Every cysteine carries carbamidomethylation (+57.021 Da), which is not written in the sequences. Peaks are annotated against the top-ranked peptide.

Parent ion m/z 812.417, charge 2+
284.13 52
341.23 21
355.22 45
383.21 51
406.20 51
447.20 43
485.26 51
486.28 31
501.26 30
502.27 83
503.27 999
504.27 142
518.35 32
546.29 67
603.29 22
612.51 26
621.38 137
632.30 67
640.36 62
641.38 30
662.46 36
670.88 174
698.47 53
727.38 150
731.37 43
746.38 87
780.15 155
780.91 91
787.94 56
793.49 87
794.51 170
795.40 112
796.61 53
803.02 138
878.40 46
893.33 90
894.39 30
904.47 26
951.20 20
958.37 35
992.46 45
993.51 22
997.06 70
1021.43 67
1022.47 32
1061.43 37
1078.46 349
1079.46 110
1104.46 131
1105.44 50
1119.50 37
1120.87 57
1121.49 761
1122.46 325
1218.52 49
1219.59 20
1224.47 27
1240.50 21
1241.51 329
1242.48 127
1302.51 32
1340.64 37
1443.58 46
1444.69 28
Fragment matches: 284.13 (b3), 355.22 (a4), 383.21 (b4), 406.20 (y4), 447.20 (y8^2), 485.26 (y5-H2O), 502.27 (y9-H2O^2), 503.27 (y5), 504.27 (y5 M+1), 518.35 (a5), 546.29 (b5), 603.29 (b6), 621.38 (y11^2), 632.30 (y6), 670.88 (y12^2), 727.38 (y13^2), 731.37 (b7), 746.38 (y7), 878.40 (b8), 893.33 (y8), 894.39 (y8 M+1), 992.46 (b9), 993.51 (b9 M+1), 1021.43 (y9), 1022.47 (y9 M+1), 1061.43 (y10-NH3), 1078.46 (y10), 1079.46 (y10 M+1), 1104.46 (b10-NH3), 1105.44 (b10-NH3 M+1), 1121.49 (b10), 1122.46 (b10 M+1), 1218.52 (b11), 1219.59 (b11 M+1), 1224.47 (y11-NH3), 1241.51 (y11), 1242.48 (y11 M+1), 1340.64 (y12), 1443.58 (b14), 1444.69 (b14 M+1)
Peptide call: VALVYGQM(+15.99)NEPPGAR(+6.02)
Posterior probability: 0.99
Other candidates: -
Modified residues: oxidation on M8 and a heavy SILAC label on R15; Elemental formula: C64[13C]6H112N20O22S; Explained intensity: 78%; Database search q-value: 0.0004; Protein match: ATP synthase F(1) complex subunit beta, mitochondrial (ATP5F1B, P06576); Location: 265-279; Taxon: Homo sapiens; Precursor neutral mass: 1622.819 Da

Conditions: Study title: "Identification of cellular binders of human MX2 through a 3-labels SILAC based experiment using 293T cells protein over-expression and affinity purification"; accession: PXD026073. The origin of the sample is Homo sapiens. Sample conditions: strain: 293T; material: cell lysate; extract: streptavidin affinity purification. For digestion, trypsin was used. Measurements were performed with LTQ Orbitrap Velos as the instrument. MS2 resolution: low (0.5 m/z tolerance).